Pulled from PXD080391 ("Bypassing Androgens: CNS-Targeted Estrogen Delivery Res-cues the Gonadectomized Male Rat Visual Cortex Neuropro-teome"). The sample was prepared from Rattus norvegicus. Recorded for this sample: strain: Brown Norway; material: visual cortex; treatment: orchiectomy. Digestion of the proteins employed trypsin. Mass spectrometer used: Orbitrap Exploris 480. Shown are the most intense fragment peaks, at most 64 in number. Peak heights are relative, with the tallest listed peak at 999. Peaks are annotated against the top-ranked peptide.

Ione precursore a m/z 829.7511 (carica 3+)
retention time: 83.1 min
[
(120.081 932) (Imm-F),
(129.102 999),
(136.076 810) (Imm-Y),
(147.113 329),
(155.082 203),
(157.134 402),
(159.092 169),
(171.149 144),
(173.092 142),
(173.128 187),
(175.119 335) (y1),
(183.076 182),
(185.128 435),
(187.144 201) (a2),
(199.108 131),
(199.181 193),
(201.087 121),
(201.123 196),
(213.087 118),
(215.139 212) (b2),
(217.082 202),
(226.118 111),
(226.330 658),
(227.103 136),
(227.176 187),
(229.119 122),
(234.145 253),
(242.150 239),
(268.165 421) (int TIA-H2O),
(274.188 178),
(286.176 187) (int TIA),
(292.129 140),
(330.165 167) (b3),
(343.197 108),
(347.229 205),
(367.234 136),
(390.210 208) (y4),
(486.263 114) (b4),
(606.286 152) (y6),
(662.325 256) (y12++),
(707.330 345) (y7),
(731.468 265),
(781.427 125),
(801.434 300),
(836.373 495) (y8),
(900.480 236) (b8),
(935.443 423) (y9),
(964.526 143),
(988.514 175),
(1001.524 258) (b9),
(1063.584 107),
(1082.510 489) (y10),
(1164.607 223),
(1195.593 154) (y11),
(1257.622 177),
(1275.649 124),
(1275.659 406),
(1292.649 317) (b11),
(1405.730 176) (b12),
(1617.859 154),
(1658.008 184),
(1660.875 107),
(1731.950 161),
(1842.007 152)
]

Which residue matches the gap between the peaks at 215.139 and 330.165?
Here the gap is 115.026, a match for aspartate (D) with its residue mass of 115.027.

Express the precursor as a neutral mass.
The calculation (m/z − 1.00728) × 3 returns 2486.231 Da.

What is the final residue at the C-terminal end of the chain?
Arginine, written R.

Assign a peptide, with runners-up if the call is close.
TLDRETIATYQLFVETTDASGR (99%)

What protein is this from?
Cadherin-13 (Cdh13, F1M7X3), residues 232 to 253.

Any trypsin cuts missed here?
Yes: after R4 (1 in all).

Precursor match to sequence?
Theoretical m/z 829.7502; mass error +1.0 ppm.